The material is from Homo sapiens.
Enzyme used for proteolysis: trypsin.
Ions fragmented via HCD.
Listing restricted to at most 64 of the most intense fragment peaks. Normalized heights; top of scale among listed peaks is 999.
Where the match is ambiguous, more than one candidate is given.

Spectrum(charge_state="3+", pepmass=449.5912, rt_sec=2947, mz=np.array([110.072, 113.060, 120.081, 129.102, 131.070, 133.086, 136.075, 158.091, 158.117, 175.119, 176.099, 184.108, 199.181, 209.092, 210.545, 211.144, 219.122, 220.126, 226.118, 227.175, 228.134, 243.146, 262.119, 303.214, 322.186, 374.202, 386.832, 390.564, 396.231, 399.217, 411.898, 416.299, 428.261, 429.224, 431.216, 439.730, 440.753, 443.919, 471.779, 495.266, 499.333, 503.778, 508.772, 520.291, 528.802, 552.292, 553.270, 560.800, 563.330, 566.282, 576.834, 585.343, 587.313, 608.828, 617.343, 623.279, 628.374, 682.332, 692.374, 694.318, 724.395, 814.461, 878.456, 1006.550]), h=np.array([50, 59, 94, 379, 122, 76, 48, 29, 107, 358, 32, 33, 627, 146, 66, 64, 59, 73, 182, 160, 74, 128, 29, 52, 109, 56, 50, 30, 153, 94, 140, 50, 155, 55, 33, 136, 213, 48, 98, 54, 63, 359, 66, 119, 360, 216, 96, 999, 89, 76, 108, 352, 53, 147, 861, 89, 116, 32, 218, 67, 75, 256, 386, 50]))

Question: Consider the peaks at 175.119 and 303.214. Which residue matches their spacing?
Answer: The match is lysine (K): gap 128.095, residue mass 128.095.

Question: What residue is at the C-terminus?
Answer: Arginine, written R.

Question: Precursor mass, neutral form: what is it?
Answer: Multiplying (m/z − 1.00728) by 3 gives a neutral mass of 1345.752 Da.

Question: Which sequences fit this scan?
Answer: ILNKWEM(+15.99)LKR
Confidence in the match: confident
Other possibilities: none

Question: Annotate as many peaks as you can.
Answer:
158.091 → y1-17
175.119 → y1
199.181 → a2
227.175 → b2
228.134 → internal LN
243.146 → internal NK
303.214 → y2
374.202 → y8(3+)
411.898 → y9(3+)
416.299 → y3
428.261 → precursor-64(3+)
429.224 → internal NKW
431.216 → y6-17(2+)
439.730 → y6(2+)
443.919 → precursor-17(3+)
471.779 → y7-64(2+)
495.266 → y7-17(2+)
499.333 → y4-64
503.778 → y7(2+)
528.802 → y8-64(2+)
552.292 → y8-17(2+)
560.800 → y8(2+)
563.330 → y4
585.343 → y9-64(2+)
608.828 → y9-17(2+)
617.343 → y9(2+)
628.374 → y5-64
692.374 → y5
814.461 → y6-64
878.456 → y6
1006.550 → y7